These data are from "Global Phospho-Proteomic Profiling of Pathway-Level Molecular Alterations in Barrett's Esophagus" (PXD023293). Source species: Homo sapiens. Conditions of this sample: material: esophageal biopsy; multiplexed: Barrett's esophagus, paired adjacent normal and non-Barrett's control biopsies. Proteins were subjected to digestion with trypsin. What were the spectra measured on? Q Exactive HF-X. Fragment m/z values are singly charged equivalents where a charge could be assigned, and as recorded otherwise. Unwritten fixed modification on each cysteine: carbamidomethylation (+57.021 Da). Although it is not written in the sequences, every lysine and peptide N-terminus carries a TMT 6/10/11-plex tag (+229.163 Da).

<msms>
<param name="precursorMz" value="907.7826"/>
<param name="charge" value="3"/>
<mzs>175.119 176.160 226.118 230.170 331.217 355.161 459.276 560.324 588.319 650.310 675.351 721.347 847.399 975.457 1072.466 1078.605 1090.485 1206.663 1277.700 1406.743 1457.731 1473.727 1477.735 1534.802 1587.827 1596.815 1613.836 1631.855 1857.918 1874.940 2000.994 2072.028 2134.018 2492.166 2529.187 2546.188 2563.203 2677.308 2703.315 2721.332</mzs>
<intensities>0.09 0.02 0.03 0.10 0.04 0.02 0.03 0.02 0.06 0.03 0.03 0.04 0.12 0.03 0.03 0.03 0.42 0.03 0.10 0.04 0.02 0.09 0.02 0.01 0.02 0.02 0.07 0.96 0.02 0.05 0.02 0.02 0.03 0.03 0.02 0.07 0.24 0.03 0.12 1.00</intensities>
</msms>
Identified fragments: 175.119 [y1], 650.310 [y6], 721.347 [y7], 1078.605 [y8], 1206.663 [y9], 1277.700 [y10], 1406.743 [y11], 1534.802 [y12], 1631.855 [y13], 1874.940 [y15], 2134.018 [y18], 331.217 [b1], 459.276 [b2], 588.319 [b3], 675.351 [b4], 847.399 [b6], 975.457 [b7], 1090.485 [b8], 2000.994 [b14], 2072.028 [b15], 1613.836 [y13-H2O], 1857.918 [y15-NH3], 1072.466 [b8-H2O], 560.324 [a3], 2721.332 [prec], 226.118 [internal-PQ], 355.161 [internal-PQE], 230.170 [cleaved tag]
Suggested sequence: TQESGDQDPQEAQKASSATER
P(correct): 99%
Other contenders: n/a
Elemental formula: C104[13C]8H183N31[15N]2O45 | Share of listed intensity explained: 84% | Bonds covered: 15 of 20 | Source protein: Ladinin-1 (LAD1, O00515) | Location: 482-502 | Measured neutral mass: 2720.326 Da | Order not shown by the fragments: G5-D6, S16-E20